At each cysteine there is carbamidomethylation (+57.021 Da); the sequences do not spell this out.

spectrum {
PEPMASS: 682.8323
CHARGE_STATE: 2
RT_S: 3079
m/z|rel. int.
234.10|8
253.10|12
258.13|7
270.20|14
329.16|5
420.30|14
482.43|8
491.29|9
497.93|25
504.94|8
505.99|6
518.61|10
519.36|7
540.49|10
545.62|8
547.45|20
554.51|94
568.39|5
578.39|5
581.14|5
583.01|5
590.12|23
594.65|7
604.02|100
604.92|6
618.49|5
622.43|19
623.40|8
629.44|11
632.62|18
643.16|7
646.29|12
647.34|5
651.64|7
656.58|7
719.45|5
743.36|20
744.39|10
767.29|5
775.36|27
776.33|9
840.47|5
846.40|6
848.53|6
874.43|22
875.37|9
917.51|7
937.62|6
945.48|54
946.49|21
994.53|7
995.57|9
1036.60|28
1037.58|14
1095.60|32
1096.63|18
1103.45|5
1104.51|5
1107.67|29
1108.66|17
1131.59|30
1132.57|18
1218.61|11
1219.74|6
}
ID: [Formyl]-ANRFEEVAWSK (prob. 50%)
Interpreted peaks: 234.10 -> y(2); 420.30 -> y(3); 491.29 -> y(4); 719.45 -> y(6); 848.53 -> y(7); 995.57 -> y(8); 646.29 -> b(5); 775.36 -> b(6); 874.43 -> b(7); 945.48 -> b(8); 1131.59 -> b(9); 1218.61 -> b(10); 846.40 -> a(7); 917.51 -> a(8); 647.34 -> b(5)+i; 776.33 -> b(6)+i; 875.37 -> b(7)+i; 946.49 -> b(8)+i; 1132.57 -> b(9)+i; 1219.74 -> b(10)+i

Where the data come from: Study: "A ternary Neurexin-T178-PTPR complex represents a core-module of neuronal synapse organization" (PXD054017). The study covers Mus musculus and Rattus norvegicus. The sample: material: brain membrane fraction; treatment: affinity purification with anti-GBRA1; method: Orbitrap Elite, CID top10. The enzyme used for digestion was trypsin. Low-resolution MS/MS; allow 0.5 m/z on fragment masses.